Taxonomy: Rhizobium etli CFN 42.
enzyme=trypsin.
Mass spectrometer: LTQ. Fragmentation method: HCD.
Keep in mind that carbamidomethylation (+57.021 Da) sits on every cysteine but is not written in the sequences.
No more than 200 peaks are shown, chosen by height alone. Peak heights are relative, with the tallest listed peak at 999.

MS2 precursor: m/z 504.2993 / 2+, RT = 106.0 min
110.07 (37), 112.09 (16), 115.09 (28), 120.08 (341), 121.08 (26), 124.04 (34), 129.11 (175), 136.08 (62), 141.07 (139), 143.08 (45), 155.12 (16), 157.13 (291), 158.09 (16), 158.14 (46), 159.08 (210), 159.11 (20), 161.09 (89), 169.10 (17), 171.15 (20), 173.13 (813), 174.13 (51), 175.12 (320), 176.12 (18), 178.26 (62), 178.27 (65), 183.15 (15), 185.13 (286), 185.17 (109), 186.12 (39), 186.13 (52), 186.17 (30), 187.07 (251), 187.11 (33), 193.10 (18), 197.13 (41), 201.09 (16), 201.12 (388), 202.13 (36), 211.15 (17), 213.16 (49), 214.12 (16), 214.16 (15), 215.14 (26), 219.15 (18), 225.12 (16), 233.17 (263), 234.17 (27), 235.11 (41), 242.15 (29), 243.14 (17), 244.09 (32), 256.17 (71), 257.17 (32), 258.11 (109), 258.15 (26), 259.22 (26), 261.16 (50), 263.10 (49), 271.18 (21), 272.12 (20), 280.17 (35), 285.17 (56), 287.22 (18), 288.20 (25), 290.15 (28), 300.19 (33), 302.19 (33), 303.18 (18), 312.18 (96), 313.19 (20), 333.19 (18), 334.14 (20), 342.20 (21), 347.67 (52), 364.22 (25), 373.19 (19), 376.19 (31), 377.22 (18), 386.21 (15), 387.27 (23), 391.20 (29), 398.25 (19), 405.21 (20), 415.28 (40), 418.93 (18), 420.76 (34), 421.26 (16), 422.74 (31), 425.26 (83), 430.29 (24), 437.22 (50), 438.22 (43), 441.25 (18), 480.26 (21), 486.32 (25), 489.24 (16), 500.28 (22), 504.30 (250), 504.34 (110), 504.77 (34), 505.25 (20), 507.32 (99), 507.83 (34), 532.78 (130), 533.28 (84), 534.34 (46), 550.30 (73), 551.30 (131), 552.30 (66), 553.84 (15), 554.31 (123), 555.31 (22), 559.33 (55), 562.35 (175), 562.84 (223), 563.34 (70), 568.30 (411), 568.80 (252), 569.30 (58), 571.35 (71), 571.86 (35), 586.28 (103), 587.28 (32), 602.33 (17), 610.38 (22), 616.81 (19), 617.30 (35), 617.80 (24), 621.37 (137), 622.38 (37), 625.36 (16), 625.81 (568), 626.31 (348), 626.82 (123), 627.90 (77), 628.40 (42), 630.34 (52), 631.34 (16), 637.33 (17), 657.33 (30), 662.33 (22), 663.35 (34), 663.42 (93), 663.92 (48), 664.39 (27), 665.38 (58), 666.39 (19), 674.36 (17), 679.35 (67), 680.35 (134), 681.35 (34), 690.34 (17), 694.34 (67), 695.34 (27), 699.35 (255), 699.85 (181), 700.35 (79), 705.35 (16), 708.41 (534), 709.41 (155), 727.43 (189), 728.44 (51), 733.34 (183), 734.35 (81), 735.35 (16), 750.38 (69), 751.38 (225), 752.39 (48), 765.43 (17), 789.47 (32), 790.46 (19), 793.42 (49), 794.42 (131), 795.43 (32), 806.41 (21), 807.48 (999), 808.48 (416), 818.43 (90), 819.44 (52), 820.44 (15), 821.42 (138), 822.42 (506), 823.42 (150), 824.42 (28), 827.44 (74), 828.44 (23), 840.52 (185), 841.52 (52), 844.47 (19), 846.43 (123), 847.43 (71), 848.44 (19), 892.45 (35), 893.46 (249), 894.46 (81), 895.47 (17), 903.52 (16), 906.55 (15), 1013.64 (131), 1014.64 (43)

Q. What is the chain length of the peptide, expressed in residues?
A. It contains 9 residues.

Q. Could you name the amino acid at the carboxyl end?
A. R (arginine).

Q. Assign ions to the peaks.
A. 175.12 is y1 +R; 288.20 is y2 +L; 387.27 is y3 +V; 534.34 is y4 +F; 621.37 is y5 +S; 708.41 is y6 +S; 807.48 is y7 +V; 906.55 is y8 +V; 201.12 is b2 +TV; 300.19 is b3 +V; 158.09 is y1-NH3; 271.18 is y2-NH3; 789.47 is y7-H2O; 173.13 is a2; 504.30 is prec 2+; 112.09 is imm R-NH3; 120.08 is imm F; 121.08 is imm F 13C; 174.13 is a2 13C; 176.12 is y1 13C; 202.13 is b2 13C; 622.38 is y5 13C; 709.41 is y6 13C; 808.48 is y7 13C

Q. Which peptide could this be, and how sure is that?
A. TVVSSFVLR [very high]
Likely also present: LAAAELFDR/2 at m/z 503.27, with 185.13 is b2; 256.17 is b3; 290.15 is y2; 437.22 is y3; 550.30 is y4; 679.35 is y5; 750.38 is y6; 821.42 is y7; 892.45 is y8